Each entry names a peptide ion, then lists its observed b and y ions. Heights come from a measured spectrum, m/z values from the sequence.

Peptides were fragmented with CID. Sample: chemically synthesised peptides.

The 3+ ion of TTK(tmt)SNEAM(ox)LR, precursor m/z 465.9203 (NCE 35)
175.12 / 33 "y1"
203.10 / 10 "b2"
253.64 / 2 "y4^2"
280.68 / 4 "b3^2"
288.20 / 13 "y2"
318.16 / 3 "y5^2"
324.20 / 6 "b4^2"
375.18 / 10 "y6^2"
381.22 / 20 "b5^2"
418.70 / 18 "y7^2"
435.24 / 61 "y3"
445.74 / 88 "b6^2"
481.26 / 4 "b7^2"
506.28 / 100 "y4"
554.78 / 6 "b8^2"
560.36 / 20 "b3"
597.33 / 78 "y8^2"
611.32 / 30 "b9^2"
635.32 / 66 "y5"
647.39 / 10 "b4"
749.36 / 13 "y6"
761.44 / 1 "b5"
836.39 / 8 "y7"

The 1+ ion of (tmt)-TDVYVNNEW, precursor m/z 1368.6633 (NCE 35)
446.24 / 29 "b2"
545.31 / 21 "b3"
708.38 / 46 "b4"
807.45 / 48 "b5"
824.36 / 3 "y6"
921.49 / 26 "b6"
923.43 / 2 "y7"
1035.53 / 31 "b7"
1164.57 / 100 "b8"

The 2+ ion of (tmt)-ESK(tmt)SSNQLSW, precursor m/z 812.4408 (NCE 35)
292.13 / 1 "y2"
359.21 / 7 "b1"
446.24 / 1 "b2"
489.29 / 2 "b5^2"
546.31 / 11 "b6^2"
610.34 / 100 "b7^2"
666.88 / 75 "b8^2"
710.40 / 100 "b9^2"
734.35 / 4 "y6"
890.53 / 2 "b4"
977.57 / 3 "b5"
1091.61 / 6 "b6"
1178.64 / 2 "y8"
1219.67 / 3 "b7"
1265.67 / 7 "y9"
1332.75 / 2 "b8"

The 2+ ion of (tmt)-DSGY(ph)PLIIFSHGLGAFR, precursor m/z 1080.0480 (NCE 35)
345.20 / 26 "b1"
393.22 / 3 "y3"
432.23 / 12 "b2"
450.25 / 11 "y4"
489.25 / 26 "b3"
563.33 / 8 "y5"
620.35 / 27 "y6"
714.41 / 21 "y13^2"
732.28 / 61 "b4"
757.41 / 30 "y7"
770.38 / 4 "b11^2"
798.89 / 3 "b12^2"
829.33 / 3 "b5"
835.93 / 4 "y14^2"
844.44 / 47 "y8"
855.43 / 4 "b13^2"
864.44 / 2 "y15^2"
883.94 / 7 "b14^2"
907.95 / 17 "y16^2"
919.46 / 7 "b15^2"
942.42 / 20 "b6"
991.51 / 75 "y9"
992.99 / 40 "b16^2"
1055.50 / 43 "b7"
1104.59 / 84 "y10"
1168.59 / 38 "b8"
1217.68 / 22 "y11"
1315.65 / 22 "b9"
1330.76 / 5 "y12"
1402.69 / 2 "b10"
1427.82 / 100 "y13"
1539.74 / 6 "b11"
1596.77 / 2 "b12"
1670.85 / 9 "y14"
1709.85 / 6 "b13"
1727.87 / 13 "y15"
1766.87 / 4 "b14"
1814.90 / 41 "y16"
1837.91 / 2 "b15"
1984.98 / 7 "b16"

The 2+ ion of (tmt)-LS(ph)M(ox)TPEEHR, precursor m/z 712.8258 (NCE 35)
312.18 / 66 "y2"
334.16 / 1 "y5^2"
343.25 / 17 "b1"
384.69 / 5 "y6^2"
441.22 / 30 "y3"
458.20 / 1 "y7^2"
510.25 / 11 "b2"
541.70 / 8 "y8^2"
570.26 / 7 "y4"
625.77 / 8 "b8^2"
657.29 / 8 "b3"
667.32 / 100 "y5"
758.34 / 12 "b4"
768.36 / 15 "y6"
855.39 / 1 "b5"
915.40 / 30 "y7"
984.43 / 32 "b6"
1082.40 / 5 "y8"
1113.47 / 38 "b7"
1250.53 / 14 "b8"

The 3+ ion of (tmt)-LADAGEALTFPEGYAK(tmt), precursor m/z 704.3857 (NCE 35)
343.25 / 1 "b1"
376.28 / 18 "y1"
447.31 / 75 "y2"
520.78 / 13 "y7^2"
571.31 / 6 "y8^2"
610.38 / 16 "y3"
627.85 / 3 "y9^2"
657.38 / 1 "b5"
667.40 / 15 "y4"
786.42 / 7 "b6"
796.44 / 6 "y5"
849.43 / 3 "y14^2"
857.46 / 15 "b7"
893.49 / 100 "y6"
970.54 / 7 "b8"
1040.56 / 7 "y7"
1071.59 / 9 "b9"
1141.61 / 3 "y8"
1218.66 / 24 "b10"

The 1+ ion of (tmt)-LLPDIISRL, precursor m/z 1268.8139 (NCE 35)
456.34 / 20 "b2"
488.32 / 23 "y4"
601.40 / 100 "y5"
668.42 / 45 "b4"
716.43 / 2 "y6"
781.50 / 24 "b5"
813.48 / 13 "y7"
894.59 / 23 "b6"
926.57 / 7 "y8"
981.62 / 9 "b7"
1137.72 / 48 "b8"